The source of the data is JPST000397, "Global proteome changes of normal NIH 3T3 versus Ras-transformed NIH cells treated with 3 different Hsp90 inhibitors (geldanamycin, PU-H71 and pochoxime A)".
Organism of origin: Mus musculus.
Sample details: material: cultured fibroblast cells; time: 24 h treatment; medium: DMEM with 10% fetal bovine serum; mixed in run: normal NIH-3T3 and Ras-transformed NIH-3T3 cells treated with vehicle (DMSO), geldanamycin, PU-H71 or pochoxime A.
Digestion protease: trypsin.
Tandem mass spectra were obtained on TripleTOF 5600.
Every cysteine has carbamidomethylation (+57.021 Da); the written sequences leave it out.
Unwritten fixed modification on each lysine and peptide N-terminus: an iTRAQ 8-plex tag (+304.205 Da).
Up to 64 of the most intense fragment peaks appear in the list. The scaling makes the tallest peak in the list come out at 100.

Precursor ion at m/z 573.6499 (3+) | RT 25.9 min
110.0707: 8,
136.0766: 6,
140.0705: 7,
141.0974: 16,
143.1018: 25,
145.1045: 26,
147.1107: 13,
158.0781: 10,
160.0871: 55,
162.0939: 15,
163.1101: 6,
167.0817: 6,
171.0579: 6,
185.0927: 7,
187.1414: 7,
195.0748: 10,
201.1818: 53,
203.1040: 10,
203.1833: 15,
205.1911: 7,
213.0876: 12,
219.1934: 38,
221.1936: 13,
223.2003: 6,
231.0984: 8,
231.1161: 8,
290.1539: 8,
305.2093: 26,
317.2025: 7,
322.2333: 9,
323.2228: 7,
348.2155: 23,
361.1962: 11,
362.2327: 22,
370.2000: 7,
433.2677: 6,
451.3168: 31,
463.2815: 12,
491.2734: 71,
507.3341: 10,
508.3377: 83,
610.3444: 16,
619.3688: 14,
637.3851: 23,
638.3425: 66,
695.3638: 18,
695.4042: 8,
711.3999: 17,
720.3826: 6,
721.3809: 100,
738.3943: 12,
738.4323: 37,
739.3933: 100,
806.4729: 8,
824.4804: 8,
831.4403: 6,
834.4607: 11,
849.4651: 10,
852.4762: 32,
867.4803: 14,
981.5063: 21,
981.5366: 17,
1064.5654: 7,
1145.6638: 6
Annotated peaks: [(451.3168, "y1+"), (508.3377, "y2+"), (637.3851, "y3+"), (738.4323, "y4+"), (867.4803, "y5+"), (362.2327, "b1+"), (491.2734, "b2+"), (638.3425, "b3+"), (739.3933, "b4+"), (852.4762, "b5+"), (981.5063, "b6+"), (619.3688, "y3-H2O+"), (849.4651, "y5-H2O+"), (721.3809, "b4-H2O+"), (834.4607, "b5-H2O+"), (1064.5654, "b7-H2O+"), (463.2815, "a2+"), (610.3444, "a3+"), (711.3999, "a4+"), (824.4804, "a5+"), (203.1040, "int ET-CO"), (213.0876, "int ET-H2O"), (231.0984, "int ET"), (305.2093, "cleaved tag")]
Top hit: GEFTIETEGK - 0.99
Precursor mass error: -4.0 ppm
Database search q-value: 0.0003
Source protein: Glycine--tRNA ligase (Gars1, Q9CZD3)
Protein positions: 528-537
Precursor neutral mass: 1717.928 Da
Order not shown by the fragments: none